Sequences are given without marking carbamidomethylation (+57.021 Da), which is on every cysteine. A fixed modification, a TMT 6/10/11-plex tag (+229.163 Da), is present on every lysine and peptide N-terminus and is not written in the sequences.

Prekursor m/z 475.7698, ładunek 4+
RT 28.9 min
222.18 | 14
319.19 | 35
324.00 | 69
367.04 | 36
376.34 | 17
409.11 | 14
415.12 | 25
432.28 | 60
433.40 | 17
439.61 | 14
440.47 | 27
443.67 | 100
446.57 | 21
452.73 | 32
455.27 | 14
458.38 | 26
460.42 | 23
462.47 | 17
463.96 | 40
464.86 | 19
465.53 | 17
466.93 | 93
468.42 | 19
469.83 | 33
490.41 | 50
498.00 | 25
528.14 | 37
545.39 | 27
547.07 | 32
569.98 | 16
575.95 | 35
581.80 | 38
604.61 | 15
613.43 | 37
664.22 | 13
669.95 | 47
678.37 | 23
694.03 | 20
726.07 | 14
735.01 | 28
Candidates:
1) GRAPSRDEGSLLLGSR - 0.98
Chemical formula: C76[13C]4H139N26[15N]O26
Bonds covered: 7 of 15
Order not fixed by the main ion series: G1-R2, P4-E8, G9-L11, S15-R16
Assigned peaks: 432.28 is y4; 490.41 is b12 3+; 528.14 is b13 3+; 367.04 is b8 3+; 319.19 is y3; 547.07 is b14 3+; 452.73 is b11 3+; 735.01 is b12 2+; 545.39 is y5; 678.37 is b11 2+; 694.03 is y13 2+; 433.40 is y4 isotope; 222.18 is b2 2+; 726.07 is b12-H2O 2+

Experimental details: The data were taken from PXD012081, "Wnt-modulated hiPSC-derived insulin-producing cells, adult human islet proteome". The sample analysed here came from Homo sapiens. Experimental condition: run type: fraction series; material: hiPSC-derived pancreatic endocrine cells and adult pancreatic islets (mixed in TMT pool); extract: basic pH reversed-phase peptide fraction. Enzyme used for proteolysis: trypsin. The measurements used Orbitrap Fusion as the mass spectrometer and CID for fragmentation. MS2 resolution: low (0.5 m/z tolerance).